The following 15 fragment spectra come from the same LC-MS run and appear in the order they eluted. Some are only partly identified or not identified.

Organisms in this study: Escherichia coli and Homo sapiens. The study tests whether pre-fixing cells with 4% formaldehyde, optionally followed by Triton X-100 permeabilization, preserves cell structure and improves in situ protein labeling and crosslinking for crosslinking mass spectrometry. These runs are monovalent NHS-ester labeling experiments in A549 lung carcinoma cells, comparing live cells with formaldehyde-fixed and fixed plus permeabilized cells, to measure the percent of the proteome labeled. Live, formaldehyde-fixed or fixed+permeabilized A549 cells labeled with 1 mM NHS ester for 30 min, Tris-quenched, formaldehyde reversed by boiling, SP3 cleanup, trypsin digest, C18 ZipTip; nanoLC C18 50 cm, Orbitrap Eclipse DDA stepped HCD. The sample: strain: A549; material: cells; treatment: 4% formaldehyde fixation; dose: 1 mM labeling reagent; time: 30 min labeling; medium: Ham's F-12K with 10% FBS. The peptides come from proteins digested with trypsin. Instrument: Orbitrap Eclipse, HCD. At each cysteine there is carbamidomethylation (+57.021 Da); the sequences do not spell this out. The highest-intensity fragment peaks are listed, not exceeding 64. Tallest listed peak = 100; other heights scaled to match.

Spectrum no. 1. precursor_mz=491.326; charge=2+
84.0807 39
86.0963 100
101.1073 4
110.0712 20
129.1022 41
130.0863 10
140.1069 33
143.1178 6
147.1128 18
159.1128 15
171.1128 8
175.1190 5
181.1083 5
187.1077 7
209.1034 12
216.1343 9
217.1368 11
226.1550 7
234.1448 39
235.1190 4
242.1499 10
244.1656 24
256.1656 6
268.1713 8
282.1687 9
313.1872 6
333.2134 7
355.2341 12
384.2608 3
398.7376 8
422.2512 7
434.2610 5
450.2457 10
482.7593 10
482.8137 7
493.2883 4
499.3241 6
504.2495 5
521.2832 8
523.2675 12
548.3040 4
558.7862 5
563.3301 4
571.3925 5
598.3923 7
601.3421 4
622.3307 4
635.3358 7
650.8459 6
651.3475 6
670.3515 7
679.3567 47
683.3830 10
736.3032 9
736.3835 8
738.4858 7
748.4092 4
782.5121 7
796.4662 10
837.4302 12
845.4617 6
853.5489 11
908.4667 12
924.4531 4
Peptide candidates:
#1 KAK(prop)VAK(prop)PK [0.35]
#2 something else [0.65]
Marked peaks:
m/z 147.11: y1
m/z 244.17: y2
m/z 499.32: y4
m/z 598.39: y5
m/z 782.51: y6
m/z 853.55: y7
m/z 384.26: b3
m/z 738.49: b6
m/z 129.10: y1-H2O
m/z 130.09: y1-NH3
m/z 226.16: y2-H2O
m/z 101.11: a1
m/z 482.81: parent-NH3++
m/z 84.08: imm K-NH3

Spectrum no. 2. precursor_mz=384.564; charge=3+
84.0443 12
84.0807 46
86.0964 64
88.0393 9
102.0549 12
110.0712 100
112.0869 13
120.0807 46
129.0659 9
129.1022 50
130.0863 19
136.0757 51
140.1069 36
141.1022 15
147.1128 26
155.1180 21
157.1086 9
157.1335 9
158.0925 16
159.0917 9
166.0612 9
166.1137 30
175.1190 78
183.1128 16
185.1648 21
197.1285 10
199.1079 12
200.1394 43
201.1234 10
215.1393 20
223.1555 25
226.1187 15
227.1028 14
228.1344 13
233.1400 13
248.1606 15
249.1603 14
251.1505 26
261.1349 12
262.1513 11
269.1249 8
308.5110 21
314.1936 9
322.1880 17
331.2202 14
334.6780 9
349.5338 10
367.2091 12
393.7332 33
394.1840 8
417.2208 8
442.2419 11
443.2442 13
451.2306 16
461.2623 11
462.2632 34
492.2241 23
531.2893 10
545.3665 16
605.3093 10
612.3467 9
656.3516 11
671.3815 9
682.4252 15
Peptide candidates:
#1 VLEQHK(prop)LTK [0.65]
#2 something else [0.35]
Marked peaks:
m/z 147.11: y1
m/z 248.16: y2
m/z 545.37: y4
m/z 682.43: y5
m/z 129.10: y1-H2O
m/z 130.09: y1-NH3
m/z 461.26: y7-H2O++
m/z 185.16: a2
m/z 84.04: imm E-H2O
m/z 84.08: imm K-NH3
m/z 86.10: imm L/I
m/z 102.05: imm E
m/z 110.07: imm H

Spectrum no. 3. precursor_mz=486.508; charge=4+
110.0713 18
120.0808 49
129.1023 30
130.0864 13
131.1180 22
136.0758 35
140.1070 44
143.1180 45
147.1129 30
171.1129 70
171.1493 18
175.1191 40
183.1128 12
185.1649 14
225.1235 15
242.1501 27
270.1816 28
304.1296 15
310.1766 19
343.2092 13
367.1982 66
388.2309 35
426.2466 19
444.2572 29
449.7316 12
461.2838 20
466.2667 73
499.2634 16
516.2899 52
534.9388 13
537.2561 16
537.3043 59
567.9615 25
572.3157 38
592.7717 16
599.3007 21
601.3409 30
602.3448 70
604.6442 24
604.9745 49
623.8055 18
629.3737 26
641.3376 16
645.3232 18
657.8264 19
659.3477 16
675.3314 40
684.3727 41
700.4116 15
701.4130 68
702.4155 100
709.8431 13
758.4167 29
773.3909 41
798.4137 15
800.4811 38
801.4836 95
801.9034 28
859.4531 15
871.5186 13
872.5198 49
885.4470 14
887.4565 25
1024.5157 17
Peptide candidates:
#1 LQVK(prop)EHQHEEIQNVR [0.90]
From protein: Atlastin-3 (ATL3, Q6DD88)
Marked peaks:
m/z 175.12: y1
m/z 388.23: y3
m/z 516.29: y4
m/z 629.37: y5
m/z 758.42: y6
m/z 887.46: y7
m/z 1024.52: y8
m/z 645.32: y10++
m/z 709.84: y11++
m/z 801.90: y12++
m/z 534.94: y12+++
m/z 567.96: y13+++
m/z 242.15: b2
m/z 657.83: b10++
m/z 499.26: y4-NH3
m/z 225.12: b2-NH3
m/z 110.07: imm H

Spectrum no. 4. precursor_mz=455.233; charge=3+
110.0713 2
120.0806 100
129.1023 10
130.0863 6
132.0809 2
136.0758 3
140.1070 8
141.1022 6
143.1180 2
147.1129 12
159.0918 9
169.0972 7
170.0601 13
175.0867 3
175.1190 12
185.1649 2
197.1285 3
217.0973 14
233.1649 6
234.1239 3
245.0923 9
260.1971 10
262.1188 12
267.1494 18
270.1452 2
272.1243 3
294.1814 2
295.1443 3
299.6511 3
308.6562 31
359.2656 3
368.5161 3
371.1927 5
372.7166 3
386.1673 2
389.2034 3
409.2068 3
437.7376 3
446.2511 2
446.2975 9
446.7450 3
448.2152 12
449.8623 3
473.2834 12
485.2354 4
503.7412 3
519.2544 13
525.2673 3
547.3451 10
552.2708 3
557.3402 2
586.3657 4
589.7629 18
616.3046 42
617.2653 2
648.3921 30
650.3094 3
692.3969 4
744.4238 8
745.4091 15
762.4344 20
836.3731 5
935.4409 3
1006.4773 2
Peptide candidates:
#1 FLPAVSDEN(deam)SKR [0.40]
#2 something else [0.60]
Marked peaks:
m/z 175.12: y1
m/z 836.37: y7
m/z 935.44: y8
m/z 1006.48: y9
m/z 503.74: y9++
m/z 552.27: y10++
m/z 368.52: y10+++
m/z 616.30: y5-H2O
m/z 308.66: y5-H2O++
m/z 233.16: a2
m/z 120.08: imm F

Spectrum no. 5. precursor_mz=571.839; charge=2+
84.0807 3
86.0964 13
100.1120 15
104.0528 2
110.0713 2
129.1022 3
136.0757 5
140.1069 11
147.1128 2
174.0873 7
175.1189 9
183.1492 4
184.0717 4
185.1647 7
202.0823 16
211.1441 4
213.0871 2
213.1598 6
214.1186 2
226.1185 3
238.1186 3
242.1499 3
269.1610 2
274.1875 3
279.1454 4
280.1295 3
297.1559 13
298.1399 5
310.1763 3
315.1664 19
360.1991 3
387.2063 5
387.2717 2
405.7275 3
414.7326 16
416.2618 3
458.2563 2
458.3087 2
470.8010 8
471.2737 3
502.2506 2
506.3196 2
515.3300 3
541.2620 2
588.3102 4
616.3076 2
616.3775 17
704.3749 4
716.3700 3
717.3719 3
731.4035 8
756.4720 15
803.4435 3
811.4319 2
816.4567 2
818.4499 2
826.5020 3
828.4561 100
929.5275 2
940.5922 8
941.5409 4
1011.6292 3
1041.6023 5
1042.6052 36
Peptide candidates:
#1 MAK(prop)K(prop)NAIVR [0.90]
Marked peaks:
m/z 175.12: y1
m/z 274.19: y2
m/z 387.27: y3
m/z 458.31: y4
m/z 756.47: y6
m/z 940.59: y7
m/z 470.80: y7++
m/z 1011.63: y8
m/z 506.32: y8++
m/z 387.21: b3
m/z 86.10: imm L/I
m/z 104.05: imm M

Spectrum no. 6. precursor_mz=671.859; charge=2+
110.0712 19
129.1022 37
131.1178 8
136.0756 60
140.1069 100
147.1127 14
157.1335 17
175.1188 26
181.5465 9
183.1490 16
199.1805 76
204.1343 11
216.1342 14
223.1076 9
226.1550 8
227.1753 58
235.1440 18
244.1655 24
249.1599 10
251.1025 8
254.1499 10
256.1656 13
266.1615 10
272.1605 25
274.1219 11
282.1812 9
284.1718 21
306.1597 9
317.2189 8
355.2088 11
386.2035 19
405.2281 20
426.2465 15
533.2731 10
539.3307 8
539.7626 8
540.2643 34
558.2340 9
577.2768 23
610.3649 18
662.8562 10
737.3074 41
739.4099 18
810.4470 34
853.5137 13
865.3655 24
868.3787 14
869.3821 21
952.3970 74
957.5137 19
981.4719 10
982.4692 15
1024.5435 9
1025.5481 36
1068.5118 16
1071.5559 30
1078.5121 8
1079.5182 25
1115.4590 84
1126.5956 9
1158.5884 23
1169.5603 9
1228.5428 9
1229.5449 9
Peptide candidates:
#1 K(prop)SNFAEALAAHK [0.90]
From protein: Protein disulfide-isomerase (P4HB, P07237)
Marked peaks:
m/z 147.11: y1
m/z 284.17: y2
m/z 355.21: y3
m/z 426.25: y4
m/z 539.33: y5
m/z 610.36: y6
m/z 739.41: y7
m/z 810.45: y8
m/z 957.51: y9
m/z 1071.56: y10
m/z 1158.59: y11
m/z 272.16: b2
m/z 386.20: b3
m/z 533.27: b4
m/z 129.10: y1-H2O
m/z 266.16: y2-H2O
m/z 254.15: b2-H2O
m/z 157.13: a1
m/z 244.17: a2
m/z 662.86: parent-H2O++
m/z 256.17: internal ALA
m/z 110.07: imm H

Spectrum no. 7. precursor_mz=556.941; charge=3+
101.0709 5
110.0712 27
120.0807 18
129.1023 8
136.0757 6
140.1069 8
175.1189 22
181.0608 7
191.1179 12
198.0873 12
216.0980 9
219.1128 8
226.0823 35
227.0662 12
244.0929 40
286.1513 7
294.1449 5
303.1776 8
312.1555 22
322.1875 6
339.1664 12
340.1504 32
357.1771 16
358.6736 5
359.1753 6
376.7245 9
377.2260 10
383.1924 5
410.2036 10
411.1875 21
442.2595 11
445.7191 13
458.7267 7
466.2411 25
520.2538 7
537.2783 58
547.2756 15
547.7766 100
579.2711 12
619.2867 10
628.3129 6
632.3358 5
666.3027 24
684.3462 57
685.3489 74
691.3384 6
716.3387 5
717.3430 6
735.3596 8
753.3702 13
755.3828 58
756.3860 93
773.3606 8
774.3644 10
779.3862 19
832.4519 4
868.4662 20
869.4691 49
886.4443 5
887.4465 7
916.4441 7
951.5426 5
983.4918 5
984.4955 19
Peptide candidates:
#1 HK(prop)NMSVHLSPCFR [0.30]
#2 something else [0.70]
Marked peaks:
m/z 175.12: y1
m/z 579.27: y4
m/z 666.30: y5
m/z 779.39: y6
m/z 916.44: y7
m/z 458.73: y7++
m/z 322.19: b2
m/z 753.37: b6
m/z 445.72: b7++
m/z 735.36: b6-H2O
m/z 110.07: imm H
m/z 120.08: imm F

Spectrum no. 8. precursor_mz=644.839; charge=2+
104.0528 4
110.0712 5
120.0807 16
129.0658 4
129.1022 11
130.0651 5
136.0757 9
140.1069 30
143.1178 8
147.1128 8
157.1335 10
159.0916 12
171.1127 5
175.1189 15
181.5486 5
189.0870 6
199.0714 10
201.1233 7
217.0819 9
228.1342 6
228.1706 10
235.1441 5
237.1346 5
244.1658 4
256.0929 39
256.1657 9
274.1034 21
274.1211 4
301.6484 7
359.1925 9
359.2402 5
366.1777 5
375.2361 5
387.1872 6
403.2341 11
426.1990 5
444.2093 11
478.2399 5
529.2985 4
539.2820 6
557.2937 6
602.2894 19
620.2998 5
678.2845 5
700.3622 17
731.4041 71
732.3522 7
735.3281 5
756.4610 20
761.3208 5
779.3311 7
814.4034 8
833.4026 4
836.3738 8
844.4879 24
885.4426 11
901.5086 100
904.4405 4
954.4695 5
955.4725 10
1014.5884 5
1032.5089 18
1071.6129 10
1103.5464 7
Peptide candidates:
#1 K(prop)AFANPEDALR at M+1 [0.75]
#2 something else [0.25]
Marked peaks:
m/z 175.12: y1
m/z 359.24: y3
m/z 700.36: y6
m/z 885.44: y8
m/z 1032.51: y9
m/z 1103.55: y10
m/z 256.17: b2
m/z 403.23: b3
m/z 814.40: b7
m/z 157.13: a1
m/z 228.17: a2
m/z 375.24: a3
m/z 120.08: imm F

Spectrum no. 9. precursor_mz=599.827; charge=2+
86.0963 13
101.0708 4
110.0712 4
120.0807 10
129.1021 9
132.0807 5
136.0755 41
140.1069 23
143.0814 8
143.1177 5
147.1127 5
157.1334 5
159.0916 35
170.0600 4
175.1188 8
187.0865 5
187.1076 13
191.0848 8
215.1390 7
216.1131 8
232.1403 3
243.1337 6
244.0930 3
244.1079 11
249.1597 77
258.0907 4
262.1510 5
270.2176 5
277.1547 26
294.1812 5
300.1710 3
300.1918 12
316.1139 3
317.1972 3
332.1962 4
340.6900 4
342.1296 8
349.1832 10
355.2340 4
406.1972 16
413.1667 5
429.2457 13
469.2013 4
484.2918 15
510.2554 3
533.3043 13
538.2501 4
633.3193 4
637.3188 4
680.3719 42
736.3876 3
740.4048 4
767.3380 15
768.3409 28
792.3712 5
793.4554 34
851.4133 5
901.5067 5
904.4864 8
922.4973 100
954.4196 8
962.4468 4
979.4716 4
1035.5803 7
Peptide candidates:
#1 YIEIFK(prop)SSR [0.90]
Marked peaks:
m/z 175.12: y1
m/z 262.15: y2
m/z 349.18: y3
m/z 533.30: y4
m/z 680.37: y5
m/z 340.69: y5++
m/z 793.46: y6
m/z 922.50: y7
m/z 1035.58: y8
m/z 277.15: b2
m/z 406.20: b3
m/z 904.49: y7-H2O
m/z 249.16: a2
m/z 215.14: internal IE-CO
m/z 243.13: internal IE
m/z 332.20: internal FK(prop)
m/z 86.10: imm L/I
m/z 120.08: imm F
m/z 136.08: imm Y

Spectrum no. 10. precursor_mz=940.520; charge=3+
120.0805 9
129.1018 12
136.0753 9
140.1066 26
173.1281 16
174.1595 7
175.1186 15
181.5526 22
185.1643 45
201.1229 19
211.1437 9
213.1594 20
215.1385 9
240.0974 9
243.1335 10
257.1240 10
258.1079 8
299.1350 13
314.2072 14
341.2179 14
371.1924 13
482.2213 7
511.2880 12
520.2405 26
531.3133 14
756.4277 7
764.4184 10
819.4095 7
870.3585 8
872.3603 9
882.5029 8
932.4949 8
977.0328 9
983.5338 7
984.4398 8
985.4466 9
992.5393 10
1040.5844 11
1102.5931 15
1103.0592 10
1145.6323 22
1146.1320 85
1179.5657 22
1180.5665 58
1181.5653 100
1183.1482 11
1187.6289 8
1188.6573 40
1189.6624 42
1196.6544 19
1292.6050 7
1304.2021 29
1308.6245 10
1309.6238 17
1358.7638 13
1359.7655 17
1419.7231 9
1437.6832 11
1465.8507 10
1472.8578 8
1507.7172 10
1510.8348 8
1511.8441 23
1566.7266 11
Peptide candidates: none found

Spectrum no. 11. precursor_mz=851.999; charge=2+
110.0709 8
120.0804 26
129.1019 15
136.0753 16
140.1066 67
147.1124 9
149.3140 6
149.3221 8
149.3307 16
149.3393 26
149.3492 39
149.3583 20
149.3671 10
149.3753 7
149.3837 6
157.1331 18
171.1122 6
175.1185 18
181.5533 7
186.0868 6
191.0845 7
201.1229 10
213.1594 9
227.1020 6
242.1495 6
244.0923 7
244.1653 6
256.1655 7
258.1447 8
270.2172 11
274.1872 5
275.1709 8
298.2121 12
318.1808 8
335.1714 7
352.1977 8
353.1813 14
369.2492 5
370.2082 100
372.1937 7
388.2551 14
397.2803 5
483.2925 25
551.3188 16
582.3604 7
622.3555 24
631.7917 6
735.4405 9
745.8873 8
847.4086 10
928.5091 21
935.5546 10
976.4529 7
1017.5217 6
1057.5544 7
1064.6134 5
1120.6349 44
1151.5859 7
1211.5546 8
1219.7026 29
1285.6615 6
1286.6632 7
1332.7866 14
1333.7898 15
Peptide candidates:
#1 NAK(prop)LVGQSIIAYLQK at M+1 [0.90]
From protein: Coatomer subunit alpha (COPA, P53621)
Marked peaks:
m/z 147.11: y1
m/z 275.17: y2
m/z 388.26: y3
m/z 551.32: y4
m/z 622.36: y5
m/z 735.44: y6
m/z 935.55: y8
m/z 1120.63: y10
m/z 1219.70: y11
m/z 1332.79: y12
m/z 186.09: b2
m/z 370.21: b3
m/z 483.29: b4
m/z 582.36: b5
m/z 129.10: y1-H2O
m/z 258.14: y2-NH3
m/z 352.20: b3-H2O
m/z 353.18: b3-NH3
m/z 201.12: internal SI
m/z 213.16: internal LV
m/z 242.15: internal LQ
m/z 256.17: internal AK(prop)
m/z 270.22: internal K(prop)L-CO
m/z 298.21: internal K(prop)L
m/z 369.25: internal AK(prop)L
m/z 397.28: internal K(prop)LV
m/z 136.08: imm Y
m/z 1333.79: y12 M+1

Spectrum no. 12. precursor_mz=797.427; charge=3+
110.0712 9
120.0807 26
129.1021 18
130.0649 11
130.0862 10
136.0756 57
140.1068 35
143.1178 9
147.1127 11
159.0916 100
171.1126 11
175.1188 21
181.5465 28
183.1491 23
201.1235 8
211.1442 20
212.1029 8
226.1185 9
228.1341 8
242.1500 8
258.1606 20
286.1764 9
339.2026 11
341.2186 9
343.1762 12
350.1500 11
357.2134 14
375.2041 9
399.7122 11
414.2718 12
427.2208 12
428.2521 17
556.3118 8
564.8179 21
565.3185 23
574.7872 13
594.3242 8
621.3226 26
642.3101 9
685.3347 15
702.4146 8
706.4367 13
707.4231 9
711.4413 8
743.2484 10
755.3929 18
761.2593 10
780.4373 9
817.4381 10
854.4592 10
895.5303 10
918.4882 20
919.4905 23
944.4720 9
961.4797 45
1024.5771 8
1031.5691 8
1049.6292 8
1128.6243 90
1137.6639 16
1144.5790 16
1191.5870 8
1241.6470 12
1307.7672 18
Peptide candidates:
#1 TK(prop)AAPCIYWLPLTDSQIVQK at M+2 [0.90]
From protein: Apoptotic chromatin condensation inducer in the nucleus (ACIN1, Q9UKV3)
Marked peaks:
m/z 147.11: y1
m/z 702.41: y6
m/z 817.44: y7
m/z 918.49: y8
m/z 1031.57: y9
m/z 1128.62: y10
m/z 564.82: y10++
m/z 286.18: b2
m/z 357.21: b3
m/z 428.25: b4
m/z 685.33: b6
m/z 399.71: b7++
m/z 961.48: b8
m/z 129.10: y1-H2O
m/z 130.09: y1-NH3
m/z 339.20: b3-H2O
m/z 183.15: internal LP-CO
m/z 211.14: internal LP
m/z 228.13: internal VQ
m/z 242.15: internal QI
m/z 341.22: internal QIV
m/z 350.15: internal YW
m/z 427.22: internal PLTD
m/z 642.31: internal PLTDSQ
m/z 136.08: imm Y
m/z 159.09: imm W
m/z 565.32: y10++ M+1
m/z 919.49: y8 M+1

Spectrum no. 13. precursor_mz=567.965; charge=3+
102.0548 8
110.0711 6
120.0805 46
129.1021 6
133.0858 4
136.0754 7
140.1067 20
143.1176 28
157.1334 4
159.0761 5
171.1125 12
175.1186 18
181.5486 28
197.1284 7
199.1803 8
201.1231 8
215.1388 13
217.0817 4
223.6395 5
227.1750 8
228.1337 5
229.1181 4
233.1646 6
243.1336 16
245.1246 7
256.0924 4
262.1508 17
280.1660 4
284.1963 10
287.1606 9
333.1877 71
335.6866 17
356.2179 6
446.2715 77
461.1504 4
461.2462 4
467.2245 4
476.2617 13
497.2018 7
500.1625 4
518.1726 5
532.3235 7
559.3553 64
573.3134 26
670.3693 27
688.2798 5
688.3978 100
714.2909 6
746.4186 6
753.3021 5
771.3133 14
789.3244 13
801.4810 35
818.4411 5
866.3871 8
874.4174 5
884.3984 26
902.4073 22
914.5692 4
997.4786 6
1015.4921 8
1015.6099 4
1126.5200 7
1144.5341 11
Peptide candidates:
#1 VK(prop)WGDIEFPPPFGR at M+1 [0.40]
#2 something else [0.60]
Marked peaks:
m/z 175.12: y1
m/z 476.26: y4
m/z 573.31: y5
m/z 287.16: y5++
m/z 670.37: y6
m/z 335.69: y6++
m/z 284.20: b2
m/z 102.05: imm E
m/z 120.08: imm F

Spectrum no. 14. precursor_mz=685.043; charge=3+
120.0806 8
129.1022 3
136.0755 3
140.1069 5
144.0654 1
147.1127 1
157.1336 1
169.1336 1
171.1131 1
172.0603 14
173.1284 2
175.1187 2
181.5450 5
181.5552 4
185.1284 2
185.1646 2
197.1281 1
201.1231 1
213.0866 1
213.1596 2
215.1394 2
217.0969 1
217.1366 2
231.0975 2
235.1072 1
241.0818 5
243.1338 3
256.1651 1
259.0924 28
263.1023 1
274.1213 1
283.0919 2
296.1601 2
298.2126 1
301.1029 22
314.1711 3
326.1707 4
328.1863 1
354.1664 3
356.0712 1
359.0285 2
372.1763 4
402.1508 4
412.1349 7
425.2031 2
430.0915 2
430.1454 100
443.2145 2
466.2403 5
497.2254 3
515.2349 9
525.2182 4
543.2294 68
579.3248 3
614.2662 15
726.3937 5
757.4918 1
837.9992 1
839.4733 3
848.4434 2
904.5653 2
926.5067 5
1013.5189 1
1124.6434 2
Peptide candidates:
#1 VLDSK(prop)TAQNLSIFLGSFR at M+1 [0.40]
#2 something else [0.60]
Marked peaks:
m/z 175.12: y1
m/z 466.24: y4
m/z 579.32: y5
m/z 726.39: y6
m/z 839.47: y7
m/z 926.51: y8
m/z 213.16: b2
m/z 328.19: b3
m/z 1013.52: b9
m/z 185.16: a2
m/z 120.08: imm F

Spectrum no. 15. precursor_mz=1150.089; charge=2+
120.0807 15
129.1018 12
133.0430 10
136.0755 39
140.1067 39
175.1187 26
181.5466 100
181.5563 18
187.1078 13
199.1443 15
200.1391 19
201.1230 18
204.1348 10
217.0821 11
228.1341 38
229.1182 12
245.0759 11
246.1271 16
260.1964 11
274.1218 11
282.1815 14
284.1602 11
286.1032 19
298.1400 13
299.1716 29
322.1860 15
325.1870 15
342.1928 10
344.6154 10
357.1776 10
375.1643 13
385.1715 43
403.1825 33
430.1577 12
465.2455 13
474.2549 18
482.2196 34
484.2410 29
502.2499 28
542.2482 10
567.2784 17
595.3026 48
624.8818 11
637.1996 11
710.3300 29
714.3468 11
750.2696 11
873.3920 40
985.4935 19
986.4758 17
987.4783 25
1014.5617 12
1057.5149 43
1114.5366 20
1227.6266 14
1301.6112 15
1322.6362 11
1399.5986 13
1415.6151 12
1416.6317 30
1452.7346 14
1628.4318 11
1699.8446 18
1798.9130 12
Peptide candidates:
#1 NLATTVTEEILEK(prop)SFSEFGK [0.80]
#2 something else [0.20]
Marked peaks:
m/z 204.13: y2
m/z 567.28: y5
m/z 714.35: y6
m/z 985.49: y8
m/z 1114.54: y9
m/z 1227.63: y10
m/z 1699.84: y14
m/z 1798.91: y15
m/z 228.13: b2
m/z 299.17: b3
m/z 129.10: y1-H2O
m/z 187.11: y2-NH3
m/z 1452.73: y12-NH3
m/z 484.24: b5-NH3
m/z 200.14: a2
m/z 120.08: imm F